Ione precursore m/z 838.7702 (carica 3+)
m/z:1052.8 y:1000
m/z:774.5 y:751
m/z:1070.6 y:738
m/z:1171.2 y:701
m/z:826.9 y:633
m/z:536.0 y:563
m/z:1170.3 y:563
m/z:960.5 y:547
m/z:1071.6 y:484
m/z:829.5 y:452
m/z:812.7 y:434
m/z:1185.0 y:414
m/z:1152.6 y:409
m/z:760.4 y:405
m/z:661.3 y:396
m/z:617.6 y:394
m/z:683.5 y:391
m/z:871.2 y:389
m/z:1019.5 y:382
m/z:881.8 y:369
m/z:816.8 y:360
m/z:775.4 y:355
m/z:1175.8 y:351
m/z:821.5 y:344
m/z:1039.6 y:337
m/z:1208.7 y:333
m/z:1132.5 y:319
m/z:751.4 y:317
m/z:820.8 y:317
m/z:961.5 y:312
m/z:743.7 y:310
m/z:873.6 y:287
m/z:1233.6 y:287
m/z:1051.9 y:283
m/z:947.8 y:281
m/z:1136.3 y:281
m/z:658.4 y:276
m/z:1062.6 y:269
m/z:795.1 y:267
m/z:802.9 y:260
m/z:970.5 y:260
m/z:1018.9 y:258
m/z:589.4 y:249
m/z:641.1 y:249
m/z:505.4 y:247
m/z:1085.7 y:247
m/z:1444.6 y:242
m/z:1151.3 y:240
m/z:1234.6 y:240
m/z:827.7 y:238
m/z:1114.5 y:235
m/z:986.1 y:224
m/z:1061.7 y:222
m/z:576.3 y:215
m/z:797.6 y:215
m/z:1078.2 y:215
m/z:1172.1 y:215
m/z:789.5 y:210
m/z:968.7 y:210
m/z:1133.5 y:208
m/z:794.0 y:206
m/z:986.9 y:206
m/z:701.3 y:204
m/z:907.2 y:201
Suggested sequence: VNLDKLNIELETN[Deamidated]GSVNAEEAIK 80%
Ions assigned:
- 774.5: y7
- 960.5: y9
- 1185.0: b22(2+)
- 1152.6: b10
- 617.6: y12(2+)
- 683.5: b6
- 871.2: b16(2+)
- 775.4: y7 isotope
- 821.5: b15(2+)
- 1039.6: b9
- 1132.5: y11
- 961.5: y9 isotope
- 873.6: y8
- 1233.6: y12
- 802.9: y15(2+)
- 589.4: y5
- 1085.7: y20-H2O(2+)
- 1151.3: y21(2+)
- 1234.6: y12 isotope
- 797.6: b7
- 1133.5: y11 isotope
- 794.0: y15-H2O(2+)

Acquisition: The study's record names Bathymodiolus thermophilus and Bathymodiolus azoricus. For digestion, trypsin was used. Fragment masses are of low resolution, good to about 0.5 m/z.